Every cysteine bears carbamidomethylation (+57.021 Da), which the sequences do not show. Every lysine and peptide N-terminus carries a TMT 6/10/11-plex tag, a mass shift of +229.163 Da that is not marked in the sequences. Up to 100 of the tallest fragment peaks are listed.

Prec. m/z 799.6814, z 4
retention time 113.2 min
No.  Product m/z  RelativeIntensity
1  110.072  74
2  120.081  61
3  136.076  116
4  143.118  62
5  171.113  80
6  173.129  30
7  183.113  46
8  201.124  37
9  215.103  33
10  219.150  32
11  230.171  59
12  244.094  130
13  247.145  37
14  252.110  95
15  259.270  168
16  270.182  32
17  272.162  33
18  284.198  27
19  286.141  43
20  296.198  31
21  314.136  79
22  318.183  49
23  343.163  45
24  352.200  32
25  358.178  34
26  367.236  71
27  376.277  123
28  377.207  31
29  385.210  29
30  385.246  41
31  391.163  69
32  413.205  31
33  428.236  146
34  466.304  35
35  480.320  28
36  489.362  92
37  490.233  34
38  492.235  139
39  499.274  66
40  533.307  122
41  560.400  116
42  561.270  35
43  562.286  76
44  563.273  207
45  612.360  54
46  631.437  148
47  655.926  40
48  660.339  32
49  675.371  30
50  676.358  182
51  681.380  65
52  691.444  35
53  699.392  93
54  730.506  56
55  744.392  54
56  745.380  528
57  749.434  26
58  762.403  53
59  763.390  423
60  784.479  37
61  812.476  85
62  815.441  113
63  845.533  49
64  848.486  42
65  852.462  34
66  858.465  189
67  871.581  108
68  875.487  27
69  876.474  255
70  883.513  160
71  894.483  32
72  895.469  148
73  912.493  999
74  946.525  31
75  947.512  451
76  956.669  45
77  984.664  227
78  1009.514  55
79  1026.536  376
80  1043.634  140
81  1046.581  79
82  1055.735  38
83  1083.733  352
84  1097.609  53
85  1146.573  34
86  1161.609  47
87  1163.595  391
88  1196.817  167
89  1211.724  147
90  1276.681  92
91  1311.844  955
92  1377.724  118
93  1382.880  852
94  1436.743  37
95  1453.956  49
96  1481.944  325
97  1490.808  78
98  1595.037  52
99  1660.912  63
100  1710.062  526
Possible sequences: {"M[+15.9949]N[+0.9840]AISLAVDQFVAVLTIHNPPANALSSR": 0.99}
Mods: oxidation on M1 and deamidation on N2
Calculated mass: 3194.6961 Da
Backbone bonds with an ion: 19 of 27
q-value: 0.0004
Protein: Probable enoyl-CoA hydratase (fadB, P94549)
Residues: 1-28
Protein's organism: Bacillus subtilis
Observed mass: 3194.696 Da
Order not fixed by the main ion series: Q10-F11, A13-V14, P21-N23, A24-R28
Assignments:
533.31,y5
815.44,y8
912.49,y9
1026.54,y10
1163.60,y11
1276.68,y12
1377.72,y13
1490.81,y14
1660.91,y16
377.21,b1
492.24,b2
563.27,b3
676.36,b4
763.39,b5
876.47,b6
947.51,b7
1046.58,b8
1161.61,b9
1436.74,b11
894.48,y9-H2O
895.47,y9-NH3
1009.51,y10-NH3
1146.57,y11-NH3
428.24,b2-CH4SO
499.27,b3-CH4SO
612.36,b4-CH4SO
699.39,b5-CH4SO
745.38,b5-H2O
812.48,b6-CH4SO
858.47,b6-H2O
883.51,b7-CH4SO
1097.61,b9-CH4SO
143.12,int AV-CO
171.11,int AV
173.13,int IS-CO
183.11,int IS-H2O
201.12,int IS
215.10,int VD
219.15,int FV-CO
244.09,int DQ
247.15,int FV
252.11,int HN
270.18,int VAV
272.16,int AIS
284.20,int LAV
286.14,int AVD
318.18,int FVA
343.16,int VDQ
352.20,int TIH
385.25,int AISL
391.16,int DQF
490.23,int VDQF
110.07,H immonium
120.08,F immonium
230.17,cleaved tag

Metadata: Origin (species): Bacillus subtilis PY79. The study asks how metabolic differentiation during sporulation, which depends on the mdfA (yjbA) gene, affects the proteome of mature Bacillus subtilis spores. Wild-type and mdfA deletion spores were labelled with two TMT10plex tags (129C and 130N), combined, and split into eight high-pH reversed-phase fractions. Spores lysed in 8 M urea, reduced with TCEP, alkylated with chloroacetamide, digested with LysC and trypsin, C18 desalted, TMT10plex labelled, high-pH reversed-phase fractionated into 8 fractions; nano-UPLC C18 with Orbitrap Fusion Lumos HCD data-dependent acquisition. Sample conditions: strain: PY79; material: mature spores; extract: high pH reversed-phase peptide fraction; fraction: 8. Enzyme: trypsin.